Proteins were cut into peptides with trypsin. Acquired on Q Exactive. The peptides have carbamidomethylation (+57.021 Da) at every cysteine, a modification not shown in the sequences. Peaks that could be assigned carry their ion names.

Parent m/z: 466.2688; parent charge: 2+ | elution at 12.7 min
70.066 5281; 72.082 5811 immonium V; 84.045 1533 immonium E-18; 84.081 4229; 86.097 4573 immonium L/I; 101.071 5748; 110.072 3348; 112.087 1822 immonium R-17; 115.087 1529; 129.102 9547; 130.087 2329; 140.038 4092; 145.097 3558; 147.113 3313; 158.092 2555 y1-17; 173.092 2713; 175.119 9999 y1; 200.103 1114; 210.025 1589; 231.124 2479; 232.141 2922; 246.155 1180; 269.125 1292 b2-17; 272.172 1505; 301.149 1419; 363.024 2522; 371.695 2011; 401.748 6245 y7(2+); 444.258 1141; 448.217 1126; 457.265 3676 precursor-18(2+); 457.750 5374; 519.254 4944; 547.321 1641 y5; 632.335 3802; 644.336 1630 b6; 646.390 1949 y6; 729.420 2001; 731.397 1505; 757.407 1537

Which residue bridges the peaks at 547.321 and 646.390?
Measured gap 99.069 versus residue mass 99.068: a match to valine (V).

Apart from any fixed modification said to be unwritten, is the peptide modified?
Modifications to report: none.

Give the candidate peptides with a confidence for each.
ERVTTGLR (high)
Likely also present: TAQIATDGR (2+), giving b2 173.092 | y2 232.141 | b3 301.149 | y4 448.217 | y5 519.254 | y6 632.335